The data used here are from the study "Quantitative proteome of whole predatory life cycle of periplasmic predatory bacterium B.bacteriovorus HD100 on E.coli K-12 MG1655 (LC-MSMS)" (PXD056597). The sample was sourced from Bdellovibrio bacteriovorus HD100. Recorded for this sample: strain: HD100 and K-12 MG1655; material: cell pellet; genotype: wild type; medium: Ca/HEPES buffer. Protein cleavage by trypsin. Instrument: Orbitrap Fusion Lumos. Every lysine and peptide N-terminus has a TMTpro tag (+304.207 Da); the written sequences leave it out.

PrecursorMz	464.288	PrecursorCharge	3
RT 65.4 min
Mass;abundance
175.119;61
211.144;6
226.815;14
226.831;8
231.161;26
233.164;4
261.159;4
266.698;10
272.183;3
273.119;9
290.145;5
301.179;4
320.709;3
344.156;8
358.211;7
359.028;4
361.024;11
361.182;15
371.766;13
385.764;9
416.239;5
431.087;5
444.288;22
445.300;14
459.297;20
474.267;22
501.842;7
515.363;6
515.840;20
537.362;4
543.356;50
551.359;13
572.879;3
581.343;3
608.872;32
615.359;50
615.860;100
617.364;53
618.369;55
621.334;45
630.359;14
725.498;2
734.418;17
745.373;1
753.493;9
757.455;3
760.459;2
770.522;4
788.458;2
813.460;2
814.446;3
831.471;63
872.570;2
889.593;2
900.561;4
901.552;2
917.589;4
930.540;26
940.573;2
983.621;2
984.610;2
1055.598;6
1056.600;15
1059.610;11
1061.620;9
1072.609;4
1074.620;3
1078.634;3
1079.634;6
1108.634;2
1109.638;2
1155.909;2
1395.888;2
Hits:
1) RVPLFLADR - almost certain
Mods: only the fixed ones
Calculated mass: 1389.8417 Da
Matched intensity: 51%
Source protein: Glycerol-3-phosphate dehydrogenase (glpD, Q6MR87)
Position in protein: 490-498
Peaks accounted for:
ion	m/z
y1	175.119
internal PL	211.144
b1^2	231.161
internal LF-CO	233.164
internal LF	261.159
b2-NH3^2	272.183
y2-NH3	273.119
y2	290.145
b3-NH3^2	320.709
y3-NH3	344.156
internal PLF	358.211
y3	361.182
b4^2	385.764
y7^2	416.239
b5^2	459.297
y4	474.267
b6^2	515.840
b2-NH3	543.356
b7^2	551.359
b8^2	608.872
y5	621.334
y6	734.418
b4-NH3	753.493
b4	770.522
y7-H2O	813.460
y7-NH3	814.446
y7	831.471
a5	889.593
b5-NH3	900.561
b5	917.589
y8	930.540